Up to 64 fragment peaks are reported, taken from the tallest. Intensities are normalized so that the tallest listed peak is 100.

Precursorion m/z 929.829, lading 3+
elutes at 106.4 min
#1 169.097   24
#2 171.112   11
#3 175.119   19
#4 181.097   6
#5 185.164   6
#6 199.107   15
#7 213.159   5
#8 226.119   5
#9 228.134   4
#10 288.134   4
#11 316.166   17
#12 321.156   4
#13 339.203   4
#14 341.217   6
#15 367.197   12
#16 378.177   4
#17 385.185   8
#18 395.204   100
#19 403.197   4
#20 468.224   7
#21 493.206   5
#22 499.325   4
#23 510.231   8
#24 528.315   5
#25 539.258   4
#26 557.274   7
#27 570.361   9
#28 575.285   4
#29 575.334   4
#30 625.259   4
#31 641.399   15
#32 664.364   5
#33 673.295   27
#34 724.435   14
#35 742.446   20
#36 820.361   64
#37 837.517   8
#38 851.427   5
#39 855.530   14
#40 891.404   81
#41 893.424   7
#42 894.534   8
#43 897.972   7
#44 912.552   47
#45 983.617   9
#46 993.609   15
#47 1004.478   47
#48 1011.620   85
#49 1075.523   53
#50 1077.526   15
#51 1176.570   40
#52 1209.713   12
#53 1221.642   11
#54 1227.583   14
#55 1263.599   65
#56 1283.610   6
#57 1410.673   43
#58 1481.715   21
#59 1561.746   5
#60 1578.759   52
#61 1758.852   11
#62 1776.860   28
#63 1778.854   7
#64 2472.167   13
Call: KVVATAATLGVPTPAFSTALAFYDGYR (confidence 0.99)
PTMs: none
Calculated mass: 2786.4643 Da
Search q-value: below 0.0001
Source protein: 6-phosphogluconate dehydrogenase, decarboxylating (g.11512, A0A1B6F0W7)
Residues: 408-434
Assignments:
#1 169.097   24 [internal PA]
#2 171.112   11 [internal VA]
#3 175.119   19 [y(1)]
#4 181.097   6 [internal PT-H2O]
#5 185.164   6 [n/a]
#6 199.107   15 [internal PT]
#7 213.159   5 [n/a]
#8 226.119   5 [n/a]
#9 228.134   4 [n/a]
#10 288.134   4 [n/a]
#11 316.166   17 [internal PAF]
#12 321.156   4 [y(2)-NH3]
#13 339.203   4 [n/a]
#14 341.217   6 [n/a]
#15 367.197   12 [internal PTPA]
#16 378.177   4 [y(3)-NH3]
#17 385.185   8 [n/a]
#18 395.204   100 [y(3)]
#19 403.197   4 [internal PAFS]
#20 468.224   7 [n/a]
#21 493.206   5 [y(4)-NH3]
#22 499.325   4 [b(5)]
#23 510.231   8 [y(4)]
#24 528.315   5 [n/a]
#25 539.258   4 [n/a]
#26 557.274   7 [n/a]
#27 570.361   9 [b(6)]
#28 575.285   4 [internal PAFSTA]
#29 575.334   4 [n/a]
#30 625.259   4 [n/a]
#31 641.399   15 [b(7)]
#32 664.364   5 [n/a]
#33 673.295   27 [y(5)]
#34 724.435   14 [b(8)-H2O]
#35 742.446   20 [b(8)]
#36 820.361   64 [y(6)]
#37 837.517   8 [b(9)-H2O]
#38 851.427   5 [n/a]
#39 855.530   14 [b(9)]
#40 891.404   81 [y(7)]
#41 893.424   7 [n/a]
#42 894.534   8 [b(10)-H2O]
#43 897.972   7 [n/a]
#44 912.552   47 [b(10)]
#45 983.617   9 [n/a]
#46 993.609   15 [b(11)-H2O]
#47 1004.478   47 [y(8)]
#48 1011.620   85 [b(11)]
#49 1075.523   53 [y(9)]
#50 1077.526   15 [n/a]
#51 1176.570   40 [y(10)]
#52 1209.713   12 [b(13)]
#53 1221.642   11 [n/a]
#54 1227.583   14 [n/a]
#55 1263.599   65 [y(11)]
#56 1283.610   6 [n/a]
#57 1410.673   43 [y(12)]
#58 1481.715   21 [y(13)]
#59 1561.746   5 [y(14)-NH3]
#60 1578.759   52 [y(14)]
#61 1758.852   11 [y(16)-H2O]
#62 1776.860   28 [y(16)]
#63 1778.854   7 [n/a]
#64 2472.167   13 [n/a]

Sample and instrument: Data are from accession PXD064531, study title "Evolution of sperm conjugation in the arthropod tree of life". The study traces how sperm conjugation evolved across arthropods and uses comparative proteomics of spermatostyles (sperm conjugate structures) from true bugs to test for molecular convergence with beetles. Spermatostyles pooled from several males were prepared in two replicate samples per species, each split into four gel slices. The sample: organism: Cuerna striata; material: spermatostyles (pooled from several males); extract: SDS-PAGE gel slice, in-gel tryptic digest; fraction: gel slice 3. Digestion enzyme: trypsin. Acquisition instrument: Orbitrap Fusion Lumos.